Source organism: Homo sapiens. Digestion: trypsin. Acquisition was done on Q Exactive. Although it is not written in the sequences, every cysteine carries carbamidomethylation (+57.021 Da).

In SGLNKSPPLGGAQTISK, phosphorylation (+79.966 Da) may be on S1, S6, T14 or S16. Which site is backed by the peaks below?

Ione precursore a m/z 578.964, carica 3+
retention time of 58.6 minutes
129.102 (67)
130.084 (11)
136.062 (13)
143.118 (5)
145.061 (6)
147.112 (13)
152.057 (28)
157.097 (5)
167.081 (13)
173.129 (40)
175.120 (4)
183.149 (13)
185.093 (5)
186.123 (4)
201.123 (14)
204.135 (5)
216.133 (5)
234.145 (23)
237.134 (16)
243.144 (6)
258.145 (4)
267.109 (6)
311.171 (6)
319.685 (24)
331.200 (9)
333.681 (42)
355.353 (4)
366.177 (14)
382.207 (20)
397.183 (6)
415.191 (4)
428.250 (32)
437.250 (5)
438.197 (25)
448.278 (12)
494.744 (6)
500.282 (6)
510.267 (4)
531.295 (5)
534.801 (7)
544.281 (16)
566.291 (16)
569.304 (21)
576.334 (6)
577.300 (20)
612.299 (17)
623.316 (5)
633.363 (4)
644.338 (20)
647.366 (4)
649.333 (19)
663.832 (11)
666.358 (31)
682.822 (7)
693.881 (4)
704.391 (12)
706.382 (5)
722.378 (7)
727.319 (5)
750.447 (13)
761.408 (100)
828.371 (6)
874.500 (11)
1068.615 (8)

Checked against b2 at 145.061, b3 at 258.145 and b5 at 500.282: S6 fits, no fit for S1. The observation of y4 at 448.278, y7 at 704.391 and y8 at 761.408 is consistent with S6 and inconsistent with T14. The evidence from y2 at 234.145, y7 at 704.391 and y8 at 761.408 fits S6 and not S16. S6 carries the modification: SGLNKS[+79.9663]PPLGGAQTISK.

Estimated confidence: 0.99
Annotation: {"129.10": "y1-18", "145.06": "b2", "147.11": "y1", "216.13": "y2-18", "234.15": "y2", "258.15": "b3", "333.68": "b7-98^2+", "382.21": "b8-98^2+", "448.28": "y4", "500.28": "b5", "531.30": "b12-98^2+", "534.80": "y11^2+", "569.30": "b6-98", "576.33": "y5", "633.36": "y13-98^2+", "647.37": "y6", "666.36": "b7-98", "704.39": "y7", "761.41": "y8", "874.50": "y9", "1068.62": "y11"}